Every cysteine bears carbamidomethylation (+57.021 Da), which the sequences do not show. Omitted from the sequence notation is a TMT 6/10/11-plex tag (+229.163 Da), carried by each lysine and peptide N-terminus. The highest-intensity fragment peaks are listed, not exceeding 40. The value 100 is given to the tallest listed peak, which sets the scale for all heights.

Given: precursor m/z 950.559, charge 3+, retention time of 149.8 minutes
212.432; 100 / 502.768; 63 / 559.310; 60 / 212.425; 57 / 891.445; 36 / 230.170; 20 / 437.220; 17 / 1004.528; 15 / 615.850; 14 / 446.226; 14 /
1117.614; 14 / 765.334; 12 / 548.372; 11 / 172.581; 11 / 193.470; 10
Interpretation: MDGVSTAILLLLLAVISLSLTFSSR
Estimated confidence: 60%
Competing matches: n/a
Precursor neutral mass: 2848.655 Da
Ion assignments:
212.432; 100 <none> / 502.768; 63 <none> / 559.310; 60 <none> / 212.425; 57 <none> / 891.445; 36 <b7> / 230.170; 20 <whole tag> / 437.220; 17 <none> / 1004.528; 15 <b8> / 615.850; 14 <none> / 446.226; 14 <none> /
1117.614; 14 <b9> / 765.334; 12 <none> / 548.372; 11 <none> / 172.581; 11 <none> / 193.470; 10 <none>

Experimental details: The sample is from Mus musculus. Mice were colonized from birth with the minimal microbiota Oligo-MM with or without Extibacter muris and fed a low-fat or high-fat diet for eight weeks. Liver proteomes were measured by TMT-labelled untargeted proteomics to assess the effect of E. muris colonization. Cleavage enzyme: trypsin. Source instrument: Q Exactive HF.